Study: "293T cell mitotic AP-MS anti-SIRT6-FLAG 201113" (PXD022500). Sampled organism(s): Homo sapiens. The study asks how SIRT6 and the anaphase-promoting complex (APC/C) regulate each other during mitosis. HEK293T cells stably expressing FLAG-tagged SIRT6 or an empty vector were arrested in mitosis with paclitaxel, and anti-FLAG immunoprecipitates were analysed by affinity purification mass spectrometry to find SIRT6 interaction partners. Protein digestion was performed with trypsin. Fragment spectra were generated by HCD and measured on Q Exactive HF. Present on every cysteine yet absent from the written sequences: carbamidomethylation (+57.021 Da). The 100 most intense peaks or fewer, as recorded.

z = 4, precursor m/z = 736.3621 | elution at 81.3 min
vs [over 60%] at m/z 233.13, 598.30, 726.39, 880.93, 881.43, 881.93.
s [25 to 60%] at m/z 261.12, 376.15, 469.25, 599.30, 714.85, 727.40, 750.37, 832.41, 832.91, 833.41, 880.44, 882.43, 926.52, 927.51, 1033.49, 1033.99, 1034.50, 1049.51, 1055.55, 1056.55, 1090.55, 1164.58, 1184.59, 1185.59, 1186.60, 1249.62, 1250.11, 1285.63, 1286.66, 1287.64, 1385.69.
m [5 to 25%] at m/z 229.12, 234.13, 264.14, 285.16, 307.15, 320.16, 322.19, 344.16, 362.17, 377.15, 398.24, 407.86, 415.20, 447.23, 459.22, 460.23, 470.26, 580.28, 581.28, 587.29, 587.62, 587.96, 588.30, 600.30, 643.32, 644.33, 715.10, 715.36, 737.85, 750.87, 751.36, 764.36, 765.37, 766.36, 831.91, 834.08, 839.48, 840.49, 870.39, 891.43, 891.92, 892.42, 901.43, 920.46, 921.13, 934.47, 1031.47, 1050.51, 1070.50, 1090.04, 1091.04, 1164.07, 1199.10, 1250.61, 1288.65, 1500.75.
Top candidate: no peptide assigned